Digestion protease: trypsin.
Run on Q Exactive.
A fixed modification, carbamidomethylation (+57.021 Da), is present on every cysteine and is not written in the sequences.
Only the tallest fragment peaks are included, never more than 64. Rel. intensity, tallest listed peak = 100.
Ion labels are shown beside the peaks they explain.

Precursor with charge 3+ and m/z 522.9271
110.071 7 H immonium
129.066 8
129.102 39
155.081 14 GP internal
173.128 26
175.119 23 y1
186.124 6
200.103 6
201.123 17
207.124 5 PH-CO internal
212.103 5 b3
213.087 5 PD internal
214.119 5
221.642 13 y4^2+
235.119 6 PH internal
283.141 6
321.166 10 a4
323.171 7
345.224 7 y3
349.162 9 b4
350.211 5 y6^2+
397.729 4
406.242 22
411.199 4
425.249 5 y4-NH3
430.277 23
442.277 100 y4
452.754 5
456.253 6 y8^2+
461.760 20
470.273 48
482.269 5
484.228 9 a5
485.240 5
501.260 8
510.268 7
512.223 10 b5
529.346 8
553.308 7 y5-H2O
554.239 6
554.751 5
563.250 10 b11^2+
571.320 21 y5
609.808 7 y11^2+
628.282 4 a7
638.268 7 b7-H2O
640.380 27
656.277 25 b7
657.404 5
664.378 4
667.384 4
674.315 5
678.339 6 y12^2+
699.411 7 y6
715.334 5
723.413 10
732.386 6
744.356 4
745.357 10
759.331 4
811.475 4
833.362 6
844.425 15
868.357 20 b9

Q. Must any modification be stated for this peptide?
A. No, nothing to report.

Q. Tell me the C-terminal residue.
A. Residue: arginine (R).

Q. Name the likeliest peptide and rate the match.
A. GGPHYGSPDKEPAVR
Confidence: very strong
Lower-ranked matches: none found

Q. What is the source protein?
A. FO synthase (fbiC, A0A9R0P3F5), residues 207 to 221.